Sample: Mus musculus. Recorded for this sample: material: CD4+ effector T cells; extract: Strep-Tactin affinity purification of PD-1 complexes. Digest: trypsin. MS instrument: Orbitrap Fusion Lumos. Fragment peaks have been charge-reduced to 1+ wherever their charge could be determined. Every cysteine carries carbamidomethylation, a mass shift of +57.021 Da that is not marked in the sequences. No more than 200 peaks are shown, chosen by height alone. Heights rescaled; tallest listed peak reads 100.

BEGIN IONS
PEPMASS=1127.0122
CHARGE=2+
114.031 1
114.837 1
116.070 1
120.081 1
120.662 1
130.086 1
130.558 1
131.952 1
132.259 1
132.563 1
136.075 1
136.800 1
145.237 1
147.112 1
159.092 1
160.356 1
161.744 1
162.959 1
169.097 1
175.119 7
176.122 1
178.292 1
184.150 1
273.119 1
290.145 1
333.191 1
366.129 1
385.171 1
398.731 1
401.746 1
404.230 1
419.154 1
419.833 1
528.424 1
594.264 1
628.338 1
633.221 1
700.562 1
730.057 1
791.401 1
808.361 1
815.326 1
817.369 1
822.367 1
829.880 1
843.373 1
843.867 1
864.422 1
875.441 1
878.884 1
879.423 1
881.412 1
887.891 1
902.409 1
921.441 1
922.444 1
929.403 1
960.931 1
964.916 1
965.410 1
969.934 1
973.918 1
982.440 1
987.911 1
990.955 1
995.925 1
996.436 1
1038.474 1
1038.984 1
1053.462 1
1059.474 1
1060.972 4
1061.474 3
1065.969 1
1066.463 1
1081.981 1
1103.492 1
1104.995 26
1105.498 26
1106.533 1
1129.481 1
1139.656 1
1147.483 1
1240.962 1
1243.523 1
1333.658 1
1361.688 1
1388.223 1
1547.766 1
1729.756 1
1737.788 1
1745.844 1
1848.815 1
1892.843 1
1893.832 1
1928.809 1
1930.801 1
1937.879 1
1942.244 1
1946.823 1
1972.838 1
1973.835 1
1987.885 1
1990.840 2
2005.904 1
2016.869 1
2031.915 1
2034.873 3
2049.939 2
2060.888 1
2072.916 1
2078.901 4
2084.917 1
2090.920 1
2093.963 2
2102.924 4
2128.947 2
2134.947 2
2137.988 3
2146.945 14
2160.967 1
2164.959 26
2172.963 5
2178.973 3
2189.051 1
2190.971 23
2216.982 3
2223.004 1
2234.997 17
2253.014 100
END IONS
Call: NCGGGSSTRDVQCVDTRDLR
Match confidence: unlikely, 25%
Also possible: -
Neutral mass: 2252.010 Da
Explained peaks:
ion	m/z
y1	175.119
y1 M+1	176.122
y19-H2O(2+)	1060.972
y19-H2O(2+) M+1	1061.474
b19-H2O	2060.888
b19	2078.901
precursor	2253.014